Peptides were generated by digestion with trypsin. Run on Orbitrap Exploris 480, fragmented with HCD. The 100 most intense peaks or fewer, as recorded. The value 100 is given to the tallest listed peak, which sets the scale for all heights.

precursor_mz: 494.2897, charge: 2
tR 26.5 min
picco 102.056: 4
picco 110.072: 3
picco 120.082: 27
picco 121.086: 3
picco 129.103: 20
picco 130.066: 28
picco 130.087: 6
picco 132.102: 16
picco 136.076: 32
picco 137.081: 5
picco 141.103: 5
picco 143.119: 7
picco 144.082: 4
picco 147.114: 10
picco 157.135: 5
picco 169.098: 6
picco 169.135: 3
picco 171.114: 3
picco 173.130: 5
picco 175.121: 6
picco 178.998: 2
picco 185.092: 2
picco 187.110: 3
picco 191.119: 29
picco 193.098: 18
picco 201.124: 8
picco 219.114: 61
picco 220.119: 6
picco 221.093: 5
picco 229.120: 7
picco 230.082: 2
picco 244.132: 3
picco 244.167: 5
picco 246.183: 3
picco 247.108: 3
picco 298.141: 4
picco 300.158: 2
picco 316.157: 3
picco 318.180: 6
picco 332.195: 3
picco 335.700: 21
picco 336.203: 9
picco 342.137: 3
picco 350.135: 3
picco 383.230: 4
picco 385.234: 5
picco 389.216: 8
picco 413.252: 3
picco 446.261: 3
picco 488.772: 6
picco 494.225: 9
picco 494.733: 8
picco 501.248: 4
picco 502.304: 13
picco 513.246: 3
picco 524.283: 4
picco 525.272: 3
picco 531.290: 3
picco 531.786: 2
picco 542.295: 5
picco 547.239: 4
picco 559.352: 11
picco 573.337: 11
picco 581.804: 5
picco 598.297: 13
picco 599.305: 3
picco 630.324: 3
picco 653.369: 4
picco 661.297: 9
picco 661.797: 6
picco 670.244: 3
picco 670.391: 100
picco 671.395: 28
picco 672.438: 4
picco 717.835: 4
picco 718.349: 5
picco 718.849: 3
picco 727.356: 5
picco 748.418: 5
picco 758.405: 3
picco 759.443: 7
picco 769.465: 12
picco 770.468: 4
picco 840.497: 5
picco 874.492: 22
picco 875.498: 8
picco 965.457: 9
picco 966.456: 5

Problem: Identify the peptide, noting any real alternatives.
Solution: FAVPALGGQK
Confidence in the match: 99%
Not ruled out: none close

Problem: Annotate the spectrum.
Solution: immonium F 120.082; immonium F 13C 121.086; y1-H2O 129.103; y1-NH3 130.087; int PA-CO 141.103; int AV-CO 143.119; y1 147.114; int PA 169.098; int AV 171.114; a2 191.119; b2 219.114; b2 13C 220.119; b3 318.180; y3 332.195; y7(2+) 335.700; y7(2+) 13C 336.203; y8(2+) 385.234; y4 389.216; y5 502.304; int PALGGQ 524.283; y6 573.337; y7-NH3 653.369; y7 670.391; y7 13C 671.395; y8 769.465; y8 13C 770.468; y9 840.497

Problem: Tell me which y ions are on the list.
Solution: y1, y3, y4, y5, y6, y7, y8 and y9.

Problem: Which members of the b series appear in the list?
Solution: b2 and b3.